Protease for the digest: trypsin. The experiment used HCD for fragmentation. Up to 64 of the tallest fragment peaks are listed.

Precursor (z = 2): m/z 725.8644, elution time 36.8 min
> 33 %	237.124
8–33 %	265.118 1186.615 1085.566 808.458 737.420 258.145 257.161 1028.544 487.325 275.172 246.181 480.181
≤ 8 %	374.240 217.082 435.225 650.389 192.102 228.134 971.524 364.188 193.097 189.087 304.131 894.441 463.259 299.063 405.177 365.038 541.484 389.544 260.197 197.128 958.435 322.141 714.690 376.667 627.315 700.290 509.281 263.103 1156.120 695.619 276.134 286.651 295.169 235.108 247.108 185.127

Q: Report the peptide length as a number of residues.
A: The peptide has 13 residues.

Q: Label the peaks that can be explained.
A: 275.172: y2, 374.240: y3, 487.325: y4, 650.389: y5, 737.420: y6, 808.458: y7, 971.524: y8, 1028.544: y9, 1085.566: y10, 1186.615: y11, 265.118: b2, 257.161: y2-H2O, 258.145: y2-NH3, 247.108: b2-H2O, 405.177: b4-H2O, 237.124: a2, 228.134: VQ internal, 235.108: YA internal, 304.131: YTG-H2O internal, 322.141: YTG internal, 364.188: SYL internal, 435.225: ASYL internal, 463.259: SYLV internal

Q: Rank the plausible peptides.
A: TYTGGYASYLVQK (high, 99%)

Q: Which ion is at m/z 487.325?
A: Peak m/z 487.325 -> y4: the last 4 residues (LVQK), charge 1+.

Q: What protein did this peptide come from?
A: ABC transporter, ATP-binding protein (CT1303, Q8KCV7), residues 236 to 248.

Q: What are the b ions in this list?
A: b2.